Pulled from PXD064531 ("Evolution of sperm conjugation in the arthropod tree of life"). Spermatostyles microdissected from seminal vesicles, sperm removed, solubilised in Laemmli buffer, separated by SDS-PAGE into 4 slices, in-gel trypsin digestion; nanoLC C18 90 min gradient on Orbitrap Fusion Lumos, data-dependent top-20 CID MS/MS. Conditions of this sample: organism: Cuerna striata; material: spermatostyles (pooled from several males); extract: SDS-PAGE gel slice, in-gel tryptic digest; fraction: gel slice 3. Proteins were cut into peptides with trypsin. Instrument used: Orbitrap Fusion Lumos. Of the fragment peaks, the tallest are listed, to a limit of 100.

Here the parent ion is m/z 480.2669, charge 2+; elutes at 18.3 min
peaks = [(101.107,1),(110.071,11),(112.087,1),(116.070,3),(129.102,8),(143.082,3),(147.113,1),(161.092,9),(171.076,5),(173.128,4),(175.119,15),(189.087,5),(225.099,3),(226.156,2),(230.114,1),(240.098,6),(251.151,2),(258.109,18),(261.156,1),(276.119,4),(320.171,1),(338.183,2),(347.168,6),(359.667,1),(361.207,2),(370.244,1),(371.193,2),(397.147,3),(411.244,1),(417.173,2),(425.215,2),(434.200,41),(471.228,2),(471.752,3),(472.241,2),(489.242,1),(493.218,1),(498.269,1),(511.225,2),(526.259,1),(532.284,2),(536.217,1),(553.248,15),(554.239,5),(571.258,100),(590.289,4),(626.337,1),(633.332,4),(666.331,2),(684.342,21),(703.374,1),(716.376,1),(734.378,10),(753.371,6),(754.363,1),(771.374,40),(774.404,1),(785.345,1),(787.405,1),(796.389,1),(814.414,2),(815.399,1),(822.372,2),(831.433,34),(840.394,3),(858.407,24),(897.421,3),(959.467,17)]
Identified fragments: y8 (831.433), y1-H2O (129.102), y5 (590.289), prec-NH3 2+ (471.752), y4-H2O (471.228), y2 (261.156), y7 (774.404), b8-NH3 (796.389), y6 (703.374), b4 (370.244), y4 (489.242), a1 (101.107), y1 (147.113)
Peptide: KGAITNNNK - probable
Elemental formula: C39H70N14O14
Calculated monoisotopic mass: 958.5196 Da
Precursor error: -0.4 ppm
Share of listed intensity explained: 12%
Bond coverage: 7 of 8
Precursor neutral mass: 958.519 Da
Order taken from the database: none
Apparently also in the isolation window: TSSIHSGDR, charge 2, m/z 480.23; its peaks: y1 (175.119), b2 (189.087), b3 (276.119), y3 (347.168), y4 (434.200), b5 (526.259), y5 (571.258), y6 (684.342), y7 (771.374), b8 (785.345), y8 (858.407)